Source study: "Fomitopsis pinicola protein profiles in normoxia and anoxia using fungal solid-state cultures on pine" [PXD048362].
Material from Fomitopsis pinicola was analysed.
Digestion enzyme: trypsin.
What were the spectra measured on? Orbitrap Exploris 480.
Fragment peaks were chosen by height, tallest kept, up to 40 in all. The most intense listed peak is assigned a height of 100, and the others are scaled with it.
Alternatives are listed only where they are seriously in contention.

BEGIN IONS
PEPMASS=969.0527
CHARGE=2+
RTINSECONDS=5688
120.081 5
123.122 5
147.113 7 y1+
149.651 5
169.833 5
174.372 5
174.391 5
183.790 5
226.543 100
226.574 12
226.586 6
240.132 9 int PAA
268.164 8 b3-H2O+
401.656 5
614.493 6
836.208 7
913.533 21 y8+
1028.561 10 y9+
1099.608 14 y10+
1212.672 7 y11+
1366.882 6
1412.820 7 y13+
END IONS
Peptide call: ATIPAASLLADPELQSLVK, probability 90%
Modifications: none; Precursor error: +1.4 ppm; Share of listed intensity explained: 32%; Cleavages seen: 6 of 18; Protein: FAD/NAD-binding domain-containing protein (FOMPIDRAFT_143890, S8F528); Observed mass: 1936.091 Da; Residues the ladder does not order: A1-A6, S7-L8, P12-V18